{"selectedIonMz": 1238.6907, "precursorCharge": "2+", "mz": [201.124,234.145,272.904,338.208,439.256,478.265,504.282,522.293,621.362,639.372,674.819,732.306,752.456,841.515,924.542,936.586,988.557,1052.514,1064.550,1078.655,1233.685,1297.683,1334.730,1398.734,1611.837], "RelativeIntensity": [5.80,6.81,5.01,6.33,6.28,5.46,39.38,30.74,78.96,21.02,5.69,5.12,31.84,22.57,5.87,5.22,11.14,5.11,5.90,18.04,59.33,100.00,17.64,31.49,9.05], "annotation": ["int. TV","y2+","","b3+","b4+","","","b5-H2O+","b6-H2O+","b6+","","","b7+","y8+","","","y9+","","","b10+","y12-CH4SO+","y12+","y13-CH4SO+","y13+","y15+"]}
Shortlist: {"(pyro)-QIITTVLLNVTPPDM(ox)PGINLISK": "90%"}
Mods: cyclisation to pyroglutamate on the N-terminus and oxidation on M15 | Molecular formula: C112H190N26O34S | Theoretical neutral mass: 2475.3658 Da | Mass error: +0.4 ppm | Cleavages seen: 10 of 22 | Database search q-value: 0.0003 | Protein: DNA-directed RNA polymerase I subunit RPA190 (RPA190, P10964) | Residues: 730-752

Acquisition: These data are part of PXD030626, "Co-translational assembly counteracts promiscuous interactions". The sample comes from Saccharomyces cerevisiae. Recorded for this sample: material: affinity pull-down eluate. Enzyme used for proteolysis: trypsin. The spectra were recorded on Orbitrap Fusion Lumos. Processing: isotope clusters collapsed and converted to charge 1; other peaks left as measured.